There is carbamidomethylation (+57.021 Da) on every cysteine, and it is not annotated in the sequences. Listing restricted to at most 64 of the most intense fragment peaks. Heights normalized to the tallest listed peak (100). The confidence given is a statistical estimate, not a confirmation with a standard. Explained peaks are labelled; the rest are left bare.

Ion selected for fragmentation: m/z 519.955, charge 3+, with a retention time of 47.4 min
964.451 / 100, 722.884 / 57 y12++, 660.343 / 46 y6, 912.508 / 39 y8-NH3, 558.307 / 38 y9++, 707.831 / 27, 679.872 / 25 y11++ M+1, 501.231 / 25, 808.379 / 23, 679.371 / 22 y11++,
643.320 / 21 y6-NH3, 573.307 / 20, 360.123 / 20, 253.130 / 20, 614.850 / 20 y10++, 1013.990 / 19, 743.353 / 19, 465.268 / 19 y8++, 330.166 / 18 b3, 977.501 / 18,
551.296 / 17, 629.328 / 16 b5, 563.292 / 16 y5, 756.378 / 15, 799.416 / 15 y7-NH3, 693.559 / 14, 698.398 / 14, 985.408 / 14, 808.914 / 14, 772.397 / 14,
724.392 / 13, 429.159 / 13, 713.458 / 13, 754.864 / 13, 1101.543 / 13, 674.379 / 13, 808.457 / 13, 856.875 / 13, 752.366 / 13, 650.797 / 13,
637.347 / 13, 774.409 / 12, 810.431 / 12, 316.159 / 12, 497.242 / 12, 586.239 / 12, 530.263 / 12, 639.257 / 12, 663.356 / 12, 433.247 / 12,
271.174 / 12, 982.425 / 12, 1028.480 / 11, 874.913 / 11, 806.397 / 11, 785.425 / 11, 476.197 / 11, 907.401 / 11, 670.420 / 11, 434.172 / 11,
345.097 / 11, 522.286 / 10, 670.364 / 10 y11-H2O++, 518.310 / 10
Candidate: LSELWIRPPFSGR
Estimated probability: 99%
Close rivals: nothing close
Modified residues: none; Chemical formula: C73H112N20O18; Calculated mass: 1556.8463 Da; Share of listed intensity explained: 31%; Bonds covered: 7 of 12; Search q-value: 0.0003; Precursor neutral mass: 1556.843 Da; Residues whose order the peaks leave open: I6-R7, P9-R13

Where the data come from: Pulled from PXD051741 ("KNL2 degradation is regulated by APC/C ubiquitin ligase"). Sample from Arabidopsis thaliana. Sample details: extract: IgG bead affinity purification, in-gel tryptic digest. Peptides were produced with trypsin as the protease. Acquisition was done on maXis.